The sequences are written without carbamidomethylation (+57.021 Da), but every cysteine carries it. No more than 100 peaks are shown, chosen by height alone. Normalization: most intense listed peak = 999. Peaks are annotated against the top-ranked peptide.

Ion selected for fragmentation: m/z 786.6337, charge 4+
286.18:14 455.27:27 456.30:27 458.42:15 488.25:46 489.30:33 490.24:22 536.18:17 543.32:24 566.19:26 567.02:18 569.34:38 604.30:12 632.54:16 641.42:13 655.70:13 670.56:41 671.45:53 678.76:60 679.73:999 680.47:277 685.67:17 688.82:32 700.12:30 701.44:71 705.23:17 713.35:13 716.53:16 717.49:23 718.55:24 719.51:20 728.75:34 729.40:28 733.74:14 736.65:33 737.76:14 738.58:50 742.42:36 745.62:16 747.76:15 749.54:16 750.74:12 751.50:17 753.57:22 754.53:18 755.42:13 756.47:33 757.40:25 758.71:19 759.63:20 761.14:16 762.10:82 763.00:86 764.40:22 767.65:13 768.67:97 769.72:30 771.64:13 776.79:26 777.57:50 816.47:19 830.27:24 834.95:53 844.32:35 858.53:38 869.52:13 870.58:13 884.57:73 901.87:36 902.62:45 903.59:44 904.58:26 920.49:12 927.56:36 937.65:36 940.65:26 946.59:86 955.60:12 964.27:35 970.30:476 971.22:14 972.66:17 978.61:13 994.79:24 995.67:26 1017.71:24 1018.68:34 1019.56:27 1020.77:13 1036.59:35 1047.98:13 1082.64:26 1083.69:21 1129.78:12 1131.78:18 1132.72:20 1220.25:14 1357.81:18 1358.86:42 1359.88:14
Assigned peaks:
569.34: y5
738.58: y14^2+
763.00: y21^3+
834.95: b15^2+
858.53: b8
937.65: y18^2+
946.59: y26^3+
970.30: y27^3+
Peptide: VK[Label:13C(6)15N(2)]AGEYSDCHDADLVVICAGAAQK[Label:13C(6)15N(2)]PGETR[Label:13C(6)15N(4)] - very high
Elemental formula: C112[13C]18H209N31[15N]8O46S2
Mass error: +1.1 ppm
Share of listed intensity explained: 19%
Cleavages seen: 6 of 28
Organism: Staphylococcus aureus
Observed mass: 3142.506 Da

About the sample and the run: Species sampled: Staphylococcus aureus subsp. aureus str. Newman. Proteolysis: trypsin. Precursor fragmentation: CID. MS2 resolution: low (0.5 m/z tolerance).